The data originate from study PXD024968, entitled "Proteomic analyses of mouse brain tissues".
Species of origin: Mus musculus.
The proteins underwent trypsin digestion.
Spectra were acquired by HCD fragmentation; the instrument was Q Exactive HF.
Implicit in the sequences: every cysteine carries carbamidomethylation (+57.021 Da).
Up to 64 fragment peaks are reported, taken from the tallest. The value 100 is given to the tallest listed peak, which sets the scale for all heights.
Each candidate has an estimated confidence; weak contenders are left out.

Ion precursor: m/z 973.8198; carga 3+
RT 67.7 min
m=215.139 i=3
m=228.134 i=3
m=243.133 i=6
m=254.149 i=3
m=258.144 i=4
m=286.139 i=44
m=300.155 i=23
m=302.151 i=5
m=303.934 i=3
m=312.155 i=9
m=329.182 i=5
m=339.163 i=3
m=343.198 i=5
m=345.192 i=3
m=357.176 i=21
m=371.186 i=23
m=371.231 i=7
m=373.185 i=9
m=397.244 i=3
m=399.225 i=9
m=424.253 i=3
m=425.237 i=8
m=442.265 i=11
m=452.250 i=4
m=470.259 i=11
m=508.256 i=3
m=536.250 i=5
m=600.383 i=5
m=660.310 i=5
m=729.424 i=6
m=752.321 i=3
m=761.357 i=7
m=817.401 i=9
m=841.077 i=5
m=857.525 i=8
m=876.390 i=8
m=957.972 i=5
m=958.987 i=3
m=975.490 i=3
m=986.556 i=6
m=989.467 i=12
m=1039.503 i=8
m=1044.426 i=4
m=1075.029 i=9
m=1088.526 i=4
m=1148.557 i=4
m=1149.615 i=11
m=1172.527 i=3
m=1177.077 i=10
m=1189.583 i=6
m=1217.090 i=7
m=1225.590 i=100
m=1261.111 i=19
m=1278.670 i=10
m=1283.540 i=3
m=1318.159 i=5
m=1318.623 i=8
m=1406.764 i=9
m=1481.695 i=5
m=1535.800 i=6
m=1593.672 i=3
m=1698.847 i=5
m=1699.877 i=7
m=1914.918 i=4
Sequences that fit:
* VGEIAPGFAYSEYEKEYEKEQALIR, probability 99%
Modifications: none
Chemical formula: C133H199N31O43
Calculated mass: 2918.4338 Da
Precursor error: +1.3 ppm
Protein: Titin (Ttn, A2ASS6)
Taxon: Mus musculus
Observed mass: 2918.438 Da
Order not fixed by the main ion series: V1-E3, S11-E12, Q21-R25
Assignments:
215.139	EI-28 internal
243.133	EI internal
258.144	a3
286.139	b3
300.155	GEI internal
302.151	PGF internal
371.231	a4
373.185	APGF internal
399.225	b4
442.265	a5
452.250	b5-18
470.259	b5
536.250	PGFAY internal
600.383	y5
729.424	y6
857.525	y7
957.972	y15^2
986.556	y8
1039.503	y16^2
1075.029	y17^2
1148.557	y18^2
1149.615	y9
1177.077	y19^2
1217.090	y20-17^2
1225.590	y20^2
1261.111	y21^2
1278.670	y10
1406.764	y11
1535.800	y12
1698.847	y13
1914.918	y15